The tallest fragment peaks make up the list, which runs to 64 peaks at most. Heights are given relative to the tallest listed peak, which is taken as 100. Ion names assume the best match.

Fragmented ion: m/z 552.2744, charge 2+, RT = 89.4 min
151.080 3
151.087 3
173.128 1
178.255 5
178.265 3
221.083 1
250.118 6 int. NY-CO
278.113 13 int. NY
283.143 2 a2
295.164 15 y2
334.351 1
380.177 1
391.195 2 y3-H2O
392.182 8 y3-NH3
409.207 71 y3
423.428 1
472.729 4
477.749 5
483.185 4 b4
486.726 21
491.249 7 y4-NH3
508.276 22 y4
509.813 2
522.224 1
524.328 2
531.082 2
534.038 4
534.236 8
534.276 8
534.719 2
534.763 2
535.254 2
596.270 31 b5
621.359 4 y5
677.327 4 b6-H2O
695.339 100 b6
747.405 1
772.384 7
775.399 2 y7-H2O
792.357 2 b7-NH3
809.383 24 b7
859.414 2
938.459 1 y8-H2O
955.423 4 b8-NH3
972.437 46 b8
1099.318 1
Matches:
1) FYGDLVNYL | 0.99
PTMs: none
Chemical formula: C54H74N10O15
Calculated mass: 1102.5335 Da
Precursor error: +0.7 ppm
Explained intensity: 80%
Cleavages seen: 5 of 8
Residues whose order the peaks leave open: F1-D4

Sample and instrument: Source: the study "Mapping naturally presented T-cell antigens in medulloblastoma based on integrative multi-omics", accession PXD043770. The sample was taken from Homo sapiens. Sample details: material: brain tumor tissue; clinical group: medulloblastoma; extract: HLA class I immunoprecipitation (W6/32). Digestion protocol: none (no protease). The instrument was Orbitrap Fusion Lumos, and the fragmentation method was CID.